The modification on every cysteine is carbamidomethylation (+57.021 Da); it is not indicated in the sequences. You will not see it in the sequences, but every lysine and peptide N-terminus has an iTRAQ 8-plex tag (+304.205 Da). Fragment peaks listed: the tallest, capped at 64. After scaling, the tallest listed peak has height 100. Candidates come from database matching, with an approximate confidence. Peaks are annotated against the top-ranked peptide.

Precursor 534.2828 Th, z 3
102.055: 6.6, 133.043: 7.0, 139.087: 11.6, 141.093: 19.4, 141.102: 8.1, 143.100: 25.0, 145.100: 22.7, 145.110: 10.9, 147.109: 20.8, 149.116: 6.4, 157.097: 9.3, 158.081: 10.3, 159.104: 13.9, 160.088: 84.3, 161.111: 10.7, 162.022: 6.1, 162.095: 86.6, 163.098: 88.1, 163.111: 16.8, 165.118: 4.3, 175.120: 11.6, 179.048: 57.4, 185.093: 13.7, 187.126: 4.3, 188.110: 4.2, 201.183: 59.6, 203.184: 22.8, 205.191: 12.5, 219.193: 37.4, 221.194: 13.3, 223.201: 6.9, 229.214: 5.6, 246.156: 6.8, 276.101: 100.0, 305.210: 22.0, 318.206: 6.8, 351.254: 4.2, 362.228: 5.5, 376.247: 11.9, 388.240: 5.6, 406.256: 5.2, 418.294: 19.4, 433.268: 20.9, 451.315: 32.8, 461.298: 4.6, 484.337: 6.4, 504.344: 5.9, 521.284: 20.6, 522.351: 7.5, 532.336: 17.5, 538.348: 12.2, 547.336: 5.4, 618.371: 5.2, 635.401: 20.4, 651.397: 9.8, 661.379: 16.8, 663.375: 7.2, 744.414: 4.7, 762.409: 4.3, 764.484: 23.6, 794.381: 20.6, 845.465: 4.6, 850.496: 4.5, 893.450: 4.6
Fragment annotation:
179.048	y1
276.101	y2
406.256	b1
521.284	b2
794.381	b5
893.450	b6
663.375	b7++
133.043	immonium C(cam)
305.210	tag ion
Leading candidate: TDASDVKPC
Certainty: secure
Alternatives: nothing close
Explained intensity: 21%
Backbone bonds with an ion: 6 of 8
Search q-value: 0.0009
Residues whose order the peaks leave open: A3-D5

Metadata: Material from Homo sapiens was analysed. Sample conditions: material: uterosacral ligament connective tissue. The protease used was trypsin. Instrument = Q Exactive.